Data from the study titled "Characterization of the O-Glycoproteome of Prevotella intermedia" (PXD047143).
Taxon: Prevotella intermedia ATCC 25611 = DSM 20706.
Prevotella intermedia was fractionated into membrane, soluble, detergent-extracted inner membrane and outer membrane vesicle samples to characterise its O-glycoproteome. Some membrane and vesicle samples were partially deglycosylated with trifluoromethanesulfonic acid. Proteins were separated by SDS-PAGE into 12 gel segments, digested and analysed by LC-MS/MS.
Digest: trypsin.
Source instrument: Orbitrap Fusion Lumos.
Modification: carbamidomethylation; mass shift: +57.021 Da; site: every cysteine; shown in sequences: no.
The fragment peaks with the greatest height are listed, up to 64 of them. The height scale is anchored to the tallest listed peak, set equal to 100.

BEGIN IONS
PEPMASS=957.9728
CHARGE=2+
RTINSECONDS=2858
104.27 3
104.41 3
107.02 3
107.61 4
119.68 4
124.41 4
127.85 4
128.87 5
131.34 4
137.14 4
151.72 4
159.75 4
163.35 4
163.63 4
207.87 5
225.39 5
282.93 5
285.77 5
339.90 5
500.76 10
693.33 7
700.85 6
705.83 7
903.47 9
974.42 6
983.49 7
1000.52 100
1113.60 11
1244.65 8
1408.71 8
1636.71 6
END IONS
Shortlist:
#1 VTSGYYMLPPLPSGYNR	probable
Modifications: none
Elemental formula: C88H131N21O25S
Precursor mass error: -1.8 ppm
Explained intensity: 58%
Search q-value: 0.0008
Neutral mass: 1913.931 Da
Assigned peaks:
* 693.33 = y6
* 903.47 = y8
* 1000.52 = y9
* 500.76 = y9^2+
* 1113.60 = y10
* 1244.65 = y11
* 983.49 = y9-17